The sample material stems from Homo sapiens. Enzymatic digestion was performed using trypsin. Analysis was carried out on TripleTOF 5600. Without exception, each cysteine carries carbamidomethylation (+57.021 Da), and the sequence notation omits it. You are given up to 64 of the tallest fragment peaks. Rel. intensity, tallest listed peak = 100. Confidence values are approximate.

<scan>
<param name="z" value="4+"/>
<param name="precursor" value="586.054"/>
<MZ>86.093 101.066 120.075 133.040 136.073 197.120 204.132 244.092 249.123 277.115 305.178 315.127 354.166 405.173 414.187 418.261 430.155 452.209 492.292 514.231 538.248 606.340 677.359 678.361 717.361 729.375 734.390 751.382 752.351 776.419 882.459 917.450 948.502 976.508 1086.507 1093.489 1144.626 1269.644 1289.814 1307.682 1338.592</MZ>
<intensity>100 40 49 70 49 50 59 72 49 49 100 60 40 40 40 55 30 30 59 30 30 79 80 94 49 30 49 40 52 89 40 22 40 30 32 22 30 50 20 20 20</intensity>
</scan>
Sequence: FEQLTLDGHNLPSLVCVITGK
Confidence in the match: 0.90
Mods: only the fixed ones
Calculated monoisotopic mass: 2340.2148 Da
Matched intensity: 30%
Bonds covered: 7 of 20
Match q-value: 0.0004
Source protein: Chitobiosyldiphosphodolichol beta-mannosyltransferase (ALG1, Q9BT22)
Protein positions: 302-322
Observed mass: 2340.187 Da
Residues whose order the peaks leave open: F1-E2, L4-L14, C16-V17, G20-K21
Fragment matches: {"133.040": "immonium C(cam)", "204.132": "y2", "249.123": "a2", "277.115": "b2", "305.178": "y3", "405.173": "b3", "418.261": "y4", "677.359": "y6", "776.419": "y7"}